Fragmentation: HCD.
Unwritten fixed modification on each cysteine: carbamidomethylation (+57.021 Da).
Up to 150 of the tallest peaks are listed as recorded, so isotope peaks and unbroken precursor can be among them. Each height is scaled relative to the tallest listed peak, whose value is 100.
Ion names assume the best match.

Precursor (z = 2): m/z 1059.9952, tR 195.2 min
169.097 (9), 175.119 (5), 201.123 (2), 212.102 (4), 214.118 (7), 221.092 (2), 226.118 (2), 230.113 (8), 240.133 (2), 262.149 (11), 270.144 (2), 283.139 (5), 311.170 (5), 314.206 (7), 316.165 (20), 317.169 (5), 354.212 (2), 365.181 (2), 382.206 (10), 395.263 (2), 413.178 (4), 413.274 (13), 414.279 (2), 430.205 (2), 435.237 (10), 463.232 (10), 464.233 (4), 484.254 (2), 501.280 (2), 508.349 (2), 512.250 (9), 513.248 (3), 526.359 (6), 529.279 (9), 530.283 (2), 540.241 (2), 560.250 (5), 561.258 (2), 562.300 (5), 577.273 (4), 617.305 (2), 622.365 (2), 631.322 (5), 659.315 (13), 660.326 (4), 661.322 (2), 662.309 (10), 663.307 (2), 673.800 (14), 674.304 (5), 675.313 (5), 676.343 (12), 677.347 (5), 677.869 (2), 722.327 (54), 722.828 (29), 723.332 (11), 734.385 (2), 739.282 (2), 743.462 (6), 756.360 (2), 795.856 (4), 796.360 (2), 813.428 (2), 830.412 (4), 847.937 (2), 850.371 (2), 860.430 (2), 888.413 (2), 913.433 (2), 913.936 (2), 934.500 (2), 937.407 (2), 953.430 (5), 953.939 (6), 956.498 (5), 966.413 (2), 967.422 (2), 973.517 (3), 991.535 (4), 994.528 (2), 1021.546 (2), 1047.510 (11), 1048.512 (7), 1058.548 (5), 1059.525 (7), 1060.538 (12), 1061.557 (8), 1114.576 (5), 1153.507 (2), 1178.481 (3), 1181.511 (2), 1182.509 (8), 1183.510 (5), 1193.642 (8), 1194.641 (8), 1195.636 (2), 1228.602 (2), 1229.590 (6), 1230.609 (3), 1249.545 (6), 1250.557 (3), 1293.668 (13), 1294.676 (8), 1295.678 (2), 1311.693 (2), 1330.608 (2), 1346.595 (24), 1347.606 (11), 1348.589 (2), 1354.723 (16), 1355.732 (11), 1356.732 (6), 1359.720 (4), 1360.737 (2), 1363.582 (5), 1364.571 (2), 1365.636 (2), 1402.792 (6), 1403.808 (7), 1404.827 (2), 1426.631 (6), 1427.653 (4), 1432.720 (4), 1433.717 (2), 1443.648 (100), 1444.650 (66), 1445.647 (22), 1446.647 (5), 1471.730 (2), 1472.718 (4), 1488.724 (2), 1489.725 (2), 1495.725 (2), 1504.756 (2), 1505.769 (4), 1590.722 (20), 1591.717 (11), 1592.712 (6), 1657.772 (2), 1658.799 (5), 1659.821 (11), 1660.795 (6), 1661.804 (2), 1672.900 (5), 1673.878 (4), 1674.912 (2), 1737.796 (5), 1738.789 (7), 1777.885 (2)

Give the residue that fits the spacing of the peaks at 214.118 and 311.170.
gap=97.052; residue=proline (P); residue mass=97.053

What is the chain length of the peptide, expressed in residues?
It has 20 residues.

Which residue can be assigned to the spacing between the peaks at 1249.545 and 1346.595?
Subtraction gives 97.050, which matches the residue mass of proline (P) (97.053).

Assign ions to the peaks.
y1 +R = 175.119 | y2 +S = 262.149 | y6 = 662.309 | y8 +GM = 850.371 | y9 +S = 937.407 | y12 +PTN = 1249.545 | y13 +P = 1346.595 | y13^2 = 673.800 | y14 +P = 1443.648 | y14^2 = 722.327 | y15 +F = 1590.722 | y15^2 = 795.856 | y16 +F = 1737.796 | y18^2 +PA = 953.430 | b2 +VN = 214.118 | b3 +P = 311.170 | b4 +A = 382.206 | b5 +F = 529.279 | b6 +F = 676.343 | y14-NH3 = 1426.631 | b4-NH3 = 365.181 | b5-NH3 = 512.250 | b6-NH3 = 659.315 | b7-NH3 = 756.360 | a4 = 354.212 | a5 = 501.280 | int PA = 169.097 | int NP = 212.102 | int NPA = 283.139 | int PAF = 316.165 | int NPAF = 430.205 | int PAFF = 463.232 | int PAF 13C = 317.169 | int PAFF 13C = 464.233 | b5 13C = 530.283 | y6 13C = 663.307 | y13^2 13C = 674.304 | b6 13C = 677.347 | y14^2 13C = 722.828 | y14^2 13C2 = 723.332 | y15^2 13C = 796.360 | y18^2 13C = 953.939 | y12 13C = 1250.557 | y13 13C = 1347.606 | y14 13C = 1444.650 | y14 13C2 = 1445.647 | y14 13C3 = 1446.647 | y15 13C = 1591.717 | y15 13C2 = 1592.712 | y16 13C = 1738.789

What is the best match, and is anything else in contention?
VNPAFFPPPTNSGMPTSDSR
Est. probability: 98%
Runners-up: none

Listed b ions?
b2, b3, b4, b5 and b6.